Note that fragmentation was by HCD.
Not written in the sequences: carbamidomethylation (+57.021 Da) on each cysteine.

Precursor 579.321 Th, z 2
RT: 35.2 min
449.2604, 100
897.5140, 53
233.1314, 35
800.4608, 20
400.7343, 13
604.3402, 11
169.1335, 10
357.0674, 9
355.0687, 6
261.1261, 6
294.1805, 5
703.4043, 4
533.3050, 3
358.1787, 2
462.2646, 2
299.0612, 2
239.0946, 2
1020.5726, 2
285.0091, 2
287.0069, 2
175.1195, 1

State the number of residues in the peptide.
Number of residues: 11.

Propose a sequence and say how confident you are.
M(+15.99)LPPVAASSLR
How sure: confident

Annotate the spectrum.
y9^2 (449.26), y9 (897.51), a2 (233.13), y8 (800.46), y8^2 (400.73), y6 (604.34), b2 (261.13), b3-CH4SO (294.18), y7 (703.40), y5 (533.31), b3 (358.18), y4 (462.26), y1 (175.12)

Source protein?
Kit ligand (KITLG, P21583), residues 184 to 194.